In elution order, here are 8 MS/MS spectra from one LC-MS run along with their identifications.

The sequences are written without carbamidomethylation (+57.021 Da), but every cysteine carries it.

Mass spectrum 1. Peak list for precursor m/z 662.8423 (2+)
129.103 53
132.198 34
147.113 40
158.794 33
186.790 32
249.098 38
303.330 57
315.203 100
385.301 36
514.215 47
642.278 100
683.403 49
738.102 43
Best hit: (pyro)-QHQHQPVATPAK (0.90)
Bond coverage: 5 of 11 | Residues whose order the peaks leave open: Q1-H2, Q3-H4, P6-T9, P10-A11
Peak annotations: y1-H2O (129.103) | y1 (147.113) | b2 (249.098) | y3 (315.203) | b4 (514.215) | b5 (642.278) | y7 (683.403)

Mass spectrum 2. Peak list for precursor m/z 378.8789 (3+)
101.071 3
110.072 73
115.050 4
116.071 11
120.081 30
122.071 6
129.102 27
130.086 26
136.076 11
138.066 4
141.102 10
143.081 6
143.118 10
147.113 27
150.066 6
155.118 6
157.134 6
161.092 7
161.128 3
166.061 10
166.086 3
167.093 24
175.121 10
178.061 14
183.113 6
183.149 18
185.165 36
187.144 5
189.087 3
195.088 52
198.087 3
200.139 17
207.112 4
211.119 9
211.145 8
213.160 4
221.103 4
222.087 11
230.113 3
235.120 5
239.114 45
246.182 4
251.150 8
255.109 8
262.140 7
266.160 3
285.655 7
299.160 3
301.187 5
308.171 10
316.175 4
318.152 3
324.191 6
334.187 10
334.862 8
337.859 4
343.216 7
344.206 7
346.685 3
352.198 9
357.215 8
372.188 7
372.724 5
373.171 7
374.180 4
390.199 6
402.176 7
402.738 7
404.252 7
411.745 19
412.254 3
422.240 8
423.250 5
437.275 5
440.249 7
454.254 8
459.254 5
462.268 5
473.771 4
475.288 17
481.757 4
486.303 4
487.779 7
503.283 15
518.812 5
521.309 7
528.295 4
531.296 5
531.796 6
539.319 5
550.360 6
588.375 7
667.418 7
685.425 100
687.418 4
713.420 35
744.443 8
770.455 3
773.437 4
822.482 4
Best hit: NIGHPIIQDK (0.99)
Bond coverage: 6 of 9 | Residues whose order the peaks leave open: N1-I2, G3-H4, P5-I6
Peak annotations: imm Q (101.071) | imm H (110.072) | y1-H2O (129.102) | y1-NH3 (130.086) | y1 (147.113) | a2 (200.139) | y2 (262.140) | int. IGH (308.171) | y6++ (357.215) | y3-H2O (372.188) | y3-NH3 (373.171) | y3 (390.199) | y8++ (454.254) | y4 (503.283) | y6 (713.420)

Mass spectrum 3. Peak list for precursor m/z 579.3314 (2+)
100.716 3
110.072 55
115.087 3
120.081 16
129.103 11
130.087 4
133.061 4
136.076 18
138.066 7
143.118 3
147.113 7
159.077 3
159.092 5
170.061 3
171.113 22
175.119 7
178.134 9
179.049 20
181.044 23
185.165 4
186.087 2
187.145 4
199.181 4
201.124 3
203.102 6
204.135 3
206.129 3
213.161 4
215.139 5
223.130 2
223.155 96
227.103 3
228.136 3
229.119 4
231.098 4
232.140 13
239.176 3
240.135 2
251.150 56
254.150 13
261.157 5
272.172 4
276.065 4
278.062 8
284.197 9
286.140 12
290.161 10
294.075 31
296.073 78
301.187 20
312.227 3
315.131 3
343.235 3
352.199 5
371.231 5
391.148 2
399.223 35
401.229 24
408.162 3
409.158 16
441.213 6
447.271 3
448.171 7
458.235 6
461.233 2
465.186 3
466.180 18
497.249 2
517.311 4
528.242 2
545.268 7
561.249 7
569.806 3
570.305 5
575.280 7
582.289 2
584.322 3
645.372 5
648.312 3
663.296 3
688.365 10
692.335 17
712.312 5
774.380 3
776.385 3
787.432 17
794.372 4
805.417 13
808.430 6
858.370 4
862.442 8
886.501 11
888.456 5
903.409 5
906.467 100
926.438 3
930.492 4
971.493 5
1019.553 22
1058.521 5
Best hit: GTIVVINAENK (0.90)
Bond coverage: 8 of 10 | Residues whose order the peaks leave open: G1-T2, A8-E9
Peak annotations: y1-H2O (129.103) | y1-NH3 (130.087) | y1 (147.113) | b2 (159.077) | b3-H2O (254.150) | y2 (261.157) | a4 (343.235) | b4 (371.231) | y4 (461.233) | y5 (575.280) | y6 (688.365) | y7 (787.432) | y8 (886.501)

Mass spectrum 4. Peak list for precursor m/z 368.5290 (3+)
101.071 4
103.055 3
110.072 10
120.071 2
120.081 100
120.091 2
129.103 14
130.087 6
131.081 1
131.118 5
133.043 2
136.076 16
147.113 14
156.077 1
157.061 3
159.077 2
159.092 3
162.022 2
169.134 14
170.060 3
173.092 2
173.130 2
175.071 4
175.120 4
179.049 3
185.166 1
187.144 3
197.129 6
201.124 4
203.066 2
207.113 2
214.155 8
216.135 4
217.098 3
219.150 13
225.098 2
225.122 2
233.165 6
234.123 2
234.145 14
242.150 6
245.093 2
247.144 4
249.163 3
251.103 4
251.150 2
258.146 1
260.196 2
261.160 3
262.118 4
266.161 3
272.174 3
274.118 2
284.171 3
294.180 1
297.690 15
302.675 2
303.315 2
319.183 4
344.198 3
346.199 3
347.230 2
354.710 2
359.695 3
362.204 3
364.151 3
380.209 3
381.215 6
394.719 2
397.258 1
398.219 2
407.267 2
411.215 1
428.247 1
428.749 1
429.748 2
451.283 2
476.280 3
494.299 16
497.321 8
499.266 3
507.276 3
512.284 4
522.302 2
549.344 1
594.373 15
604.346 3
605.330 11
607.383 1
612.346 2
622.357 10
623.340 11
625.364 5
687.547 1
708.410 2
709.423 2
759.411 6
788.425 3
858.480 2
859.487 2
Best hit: LSDYLDLHK (0.90)
Bond coverage: 7 of 8 | Residues whose order the peaks leave open: L1-S2
Peak annotations: imm H (110.072) | y1-H2O (129.103) | y1-NH3 (130.087) | imm Y (136.076) | y1 (147.113) | a2 (173.130) | b2 (201.124) | y2-H2O (266.161) | y2 (284.171) | y6++ (394.719) | y3 (397.258) | y4 (512.284) | y5 (625.364) | y6 (788.425)

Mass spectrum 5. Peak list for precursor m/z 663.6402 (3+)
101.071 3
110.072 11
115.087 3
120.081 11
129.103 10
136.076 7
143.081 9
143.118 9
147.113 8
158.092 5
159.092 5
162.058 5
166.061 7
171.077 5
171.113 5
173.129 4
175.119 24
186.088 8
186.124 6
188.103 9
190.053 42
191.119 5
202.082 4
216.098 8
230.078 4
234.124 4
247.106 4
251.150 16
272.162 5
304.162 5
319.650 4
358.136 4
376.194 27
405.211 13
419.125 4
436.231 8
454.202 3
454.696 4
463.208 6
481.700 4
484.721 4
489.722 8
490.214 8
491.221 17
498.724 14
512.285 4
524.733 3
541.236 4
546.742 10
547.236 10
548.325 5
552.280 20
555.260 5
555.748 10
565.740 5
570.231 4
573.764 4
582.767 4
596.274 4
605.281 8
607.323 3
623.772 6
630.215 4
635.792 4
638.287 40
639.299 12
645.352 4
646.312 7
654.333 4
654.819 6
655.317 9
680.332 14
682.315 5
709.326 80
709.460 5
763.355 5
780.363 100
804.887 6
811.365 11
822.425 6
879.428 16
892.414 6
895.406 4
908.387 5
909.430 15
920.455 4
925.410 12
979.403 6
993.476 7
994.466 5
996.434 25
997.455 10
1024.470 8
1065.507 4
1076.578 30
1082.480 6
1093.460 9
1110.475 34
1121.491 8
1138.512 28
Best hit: NTDTHLENANVAAFDNSR (0.99)
Bond coverage: 12 of 17 | Residues whose order the peaks leave open: N1-T2, D3-L6, N16-S17
Peak annotations: imm H (110.072) | int. AA-CO (115.087) | imm F (120.081) | int. AA (143.081) | int. VA-CO (143.118) | y1-NH3 (158.092) | int. VA (171.113) | y1 (175.119) | int. NA (186.088) | a2 (188.103) | int. NS (202.082) | b2 (216.098) | int. DN (230.078) | int. HL (251.150) | y5++ (319.650) | y3 (376.194) | b8-H2O++ (454.202) | b8-NH3++ (454.696) | b8++ (463.208) | b9-H2O++ (489.722) | b9-NH3++ (490.214) | y4 (491.221) | b9++ (498.724) | b10-H2O++ (546.742) | b10-NH3++ (547.236) | b10++ (555.748) | b11-H2O++ (596.274) | b11++ (605.281) | y5 (638.287) | b6 (682.315) | y6 (709.326) | y7 (780.363) | b7 (811.365) | y8 (879.428) | b8-NH3 (908.387) | b8 (925.410) | b9-NH3 (979.403) | y9 (993.476) | b9 (996.434) | a10 (1082.480) | b10-NH3 (1093.460) | b10 (1110.475)

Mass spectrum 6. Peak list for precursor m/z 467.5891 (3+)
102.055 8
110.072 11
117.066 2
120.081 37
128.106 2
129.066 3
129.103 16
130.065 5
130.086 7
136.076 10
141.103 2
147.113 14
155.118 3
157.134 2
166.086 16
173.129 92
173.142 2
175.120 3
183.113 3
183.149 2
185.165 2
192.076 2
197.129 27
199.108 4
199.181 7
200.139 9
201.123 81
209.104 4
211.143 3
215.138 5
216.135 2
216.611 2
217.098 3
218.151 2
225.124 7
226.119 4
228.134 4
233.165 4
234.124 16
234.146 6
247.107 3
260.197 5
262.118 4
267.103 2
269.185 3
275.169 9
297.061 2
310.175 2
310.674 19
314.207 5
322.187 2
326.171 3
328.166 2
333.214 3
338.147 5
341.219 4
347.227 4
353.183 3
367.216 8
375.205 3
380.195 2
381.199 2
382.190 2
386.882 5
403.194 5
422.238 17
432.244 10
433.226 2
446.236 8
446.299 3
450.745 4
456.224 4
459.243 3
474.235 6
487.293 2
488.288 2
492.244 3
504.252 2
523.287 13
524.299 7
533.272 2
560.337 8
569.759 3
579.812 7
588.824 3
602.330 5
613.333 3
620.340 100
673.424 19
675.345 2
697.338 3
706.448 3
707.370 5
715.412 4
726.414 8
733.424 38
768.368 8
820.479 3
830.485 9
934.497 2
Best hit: (pyro)-QLELAHLEHSLK (0.90)
Bond coverage: 10 of 11 | Residues whose order the peaks leave open: Q1-L2
Peak annotations: imm E (102.055) | imm H (110.072) | y1-H2O (129.103) | y1-NH3 (130.086) | y1 (147.113) | a2 (197.129) | b2 (225.124) | y2 (260.197) | a3 (326.171) | y3 (347.227) | y7++ (432.244) | b8++ (459.243) | y9++ (524.299) | y10-H2O++ (579.812) | y10++ (588.824) | y5 (613.333) | b6 (675.345) | y6 (726.414) | y8 (934.497)

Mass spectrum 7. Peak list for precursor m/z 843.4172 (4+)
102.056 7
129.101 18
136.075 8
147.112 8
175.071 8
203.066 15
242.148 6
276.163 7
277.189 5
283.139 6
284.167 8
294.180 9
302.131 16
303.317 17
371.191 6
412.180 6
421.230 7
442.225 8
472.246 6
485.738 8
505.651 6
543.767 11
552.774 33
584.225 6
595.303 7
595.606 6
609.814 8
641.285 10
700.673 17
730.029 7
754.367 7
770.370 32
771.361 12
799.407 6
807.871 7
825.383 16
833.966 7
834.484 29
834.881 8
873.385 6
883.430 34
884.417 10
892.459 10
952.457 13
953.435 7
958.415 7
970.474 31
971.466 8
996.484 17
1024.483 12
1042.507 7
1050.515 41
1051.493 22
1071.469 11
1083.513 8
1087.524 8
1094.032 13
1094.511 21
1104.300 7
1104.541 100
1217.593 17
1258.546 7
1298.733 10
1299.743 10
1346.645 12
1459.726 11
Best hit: SDVPPVSSSTNISPANETQLEIPDTQELHHK (0.90)
Bond coverage: 13 of 30 | Residues whose order the peaks leave open: S1-D2, P4-V6, S7-N11, P14-Q19, E21-I22, P23-D24, T25-L28
Peak annotations: imm E (102.056) | y1-H2O (129.101) | y1 (147.112) | a2 (175.071) | b2 (203.066) | int. PAN (283.139) | y2 (284.167) | int. VPP (294.180) | b3 (302.131) | int. QLE (371.191) | int. PANE (412.180) | y3 (421.230) | y9-H2O++ (543.767) | y9++ (552.774) | b6 (595.303) | int. PANETQ (641.285) | y18+++ (700.673) | y7 (892.459) | y18++ (1050.515) | b11 (1071.469) | y9-NH3 (1087.524) | y19++ (1094.032) | y9 (1104.541) | y11 (1346.645) | y12 (1459.726)

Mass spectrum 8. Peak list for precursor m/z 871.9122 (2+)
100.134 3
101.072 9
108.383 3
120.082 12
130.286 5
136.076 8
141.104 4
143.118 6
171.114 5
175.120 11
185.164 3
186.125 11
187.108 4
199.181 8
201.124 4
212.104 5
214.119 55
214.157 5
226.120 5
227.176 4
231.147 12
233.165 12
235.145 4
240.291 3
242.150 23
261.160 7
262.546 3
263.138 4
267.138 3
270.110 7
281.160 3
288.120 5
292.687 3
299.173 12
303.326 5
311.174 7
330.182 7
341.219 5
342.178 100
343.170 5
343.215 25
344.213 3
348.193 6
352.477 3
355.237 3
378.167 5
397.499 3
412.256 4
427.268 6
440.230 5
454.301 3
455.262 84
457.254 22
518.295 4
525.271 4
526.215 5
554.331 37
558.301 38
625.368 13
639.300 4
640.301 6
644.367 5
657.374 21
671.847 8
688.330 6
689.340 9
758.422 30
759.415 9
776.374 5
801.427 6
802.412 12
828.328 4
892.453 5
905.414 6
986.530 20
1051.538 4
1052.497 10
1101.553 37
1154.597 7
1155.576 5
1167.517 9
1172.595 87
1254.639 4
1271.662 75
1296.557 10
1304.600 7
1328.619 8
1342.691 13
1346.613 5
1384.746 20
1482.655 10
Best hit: LFSVEDFEEELETR (0.90)
Bond coverage: 9 of 13 | Residues whose order the peaks leave open: L1-F2, L11-T13
Peak annotations: imm F (120.082) | y1 (175.120) | a2 (233.165) | b2 (261.160) | b3-H2O (330.182) | b3 (348.193) | y4 (518.295) | b5-H2O (558.301) | y6 (776.374) | y7 (905.414) | y8 (1052.497) | y9 (1167.517) | y10 (1296.557) | y12 (1482.655)

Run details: enzyme=trypsin. The experiment used HCD for fragmentation.